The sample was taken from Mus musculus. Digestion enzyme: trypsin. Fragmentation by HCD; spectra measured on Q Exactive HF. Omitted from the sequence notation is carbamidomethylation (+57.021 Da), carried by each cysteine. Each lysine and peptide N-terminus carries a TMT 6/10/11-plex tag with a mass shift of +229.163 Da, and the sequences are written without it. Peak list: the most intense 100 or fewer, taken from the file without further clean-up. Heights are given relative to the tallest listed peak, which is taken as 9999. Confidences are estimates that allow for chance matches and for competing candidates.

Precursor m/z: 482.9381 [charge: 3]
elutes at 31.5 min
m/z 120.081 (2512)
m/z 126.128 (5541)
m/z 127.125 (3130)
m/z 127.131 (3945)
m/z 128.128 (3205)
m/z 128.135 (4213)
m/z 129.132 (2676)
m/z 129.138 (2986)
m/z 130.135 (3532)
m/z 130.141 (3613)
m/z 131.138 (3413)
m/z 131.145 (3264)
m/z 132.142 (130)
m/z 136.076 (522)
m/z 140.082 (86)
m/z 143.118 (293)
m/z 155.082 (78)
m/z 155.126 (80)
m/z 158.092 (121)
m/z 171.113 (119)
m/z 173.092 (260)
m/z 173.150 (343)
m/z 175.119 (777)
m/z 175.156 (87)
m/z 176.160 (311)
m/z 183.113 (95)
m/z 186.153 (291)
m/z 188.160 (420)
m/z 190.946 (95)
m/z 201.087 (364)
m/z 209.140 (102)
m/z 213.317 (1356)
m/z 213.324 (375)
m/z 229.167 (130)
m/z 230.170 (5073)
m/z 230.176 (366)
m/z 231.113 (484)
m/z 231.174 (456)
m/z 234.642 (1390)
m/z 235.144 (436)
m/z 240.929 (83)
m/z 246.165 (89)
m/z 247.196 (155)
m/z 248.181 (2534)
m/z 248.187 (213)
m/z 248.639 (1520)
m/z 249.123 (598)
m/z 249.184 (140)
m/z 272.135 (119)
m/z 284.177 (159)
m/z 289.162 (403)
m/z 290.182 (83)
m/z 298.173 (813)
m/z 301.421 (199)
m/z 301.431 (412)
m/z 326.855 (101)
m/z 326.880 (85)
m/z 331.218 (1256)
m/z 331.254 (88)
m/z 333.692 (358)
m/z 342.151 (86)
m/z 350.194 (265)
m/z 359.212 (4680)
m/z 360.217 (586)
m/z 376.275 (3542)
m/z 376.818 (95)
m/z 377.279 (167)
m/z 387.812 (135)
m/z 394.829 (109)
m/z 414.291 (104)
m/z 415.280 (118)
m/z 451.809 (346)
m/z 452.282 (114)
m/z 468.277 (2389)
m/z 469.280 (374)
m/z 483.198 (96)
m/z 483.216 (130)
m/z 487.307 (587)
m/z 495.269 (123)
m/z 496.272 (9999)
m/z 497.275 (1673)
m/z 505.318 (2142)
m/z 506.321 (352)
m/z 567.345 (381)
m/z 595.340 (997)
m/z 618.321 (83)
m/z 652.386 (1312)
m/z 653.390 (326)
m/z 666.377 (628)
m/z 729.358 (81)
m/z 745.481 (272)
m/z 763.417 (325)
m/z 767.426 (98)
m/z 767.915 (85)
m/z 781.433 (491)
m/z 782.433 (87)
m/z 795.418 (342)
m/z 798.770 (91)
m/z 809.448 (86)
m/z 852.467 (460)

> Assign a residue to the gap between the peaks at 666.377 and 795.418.
The difference is 129.041, which corresponds to glutamate (E), residue mass 129.043.

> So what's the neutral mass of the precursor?
1445.792 Da, from (m/z − 1.00728) × 3.

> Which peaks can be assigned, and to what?
y1 = 376.275; y2 = 505.318; y3 = 652.386; y4 = 781.433; y5 = 852.467; b1 = 359.212; b2 = 496.272; b2²⁺ = 248.639; b3 = 595.340; b3²⁺ = 298.173; b4 = 666.377; b4²⁺ = 333.692; b5 = 795.418; y2-H2O = 487.307; y4-H2O = 763.417; a1 = 331.218; a2 = 468.277; a3 = 567.345; a5 = 767.426; int. VA-CO = 143.118; int. VA = 171.113; int. AE-CO = 173.092; int. AE = 201.087; imm. F = 120.081; tag ion = 230.170; reporter ion = 126.128; reporter ion = 127.125; reporter ion = 127.131; reporter ion = 128.128; reporter ion = 128.135; reporter ion = 129.132; reporter ion = 129.138; reporter ion = 130.135; reporter ion = 130.141; reporter ion = 131.138; reporter ion = 131.145; reporter ion iso1 = 132.142; tag ion iso1 = 231.174; b1 iso1 = 360.217; y1 iso1 = 377.279; a2 iso1 = 469.280; b2 iso1 = 497.275; y2 iso1 = 506.321; y3 iso1 = 653.390; y4 iso1 = 782.433

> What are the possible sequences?
EHVAEFEK
Confidence: 0.99
Competing matches: none in contention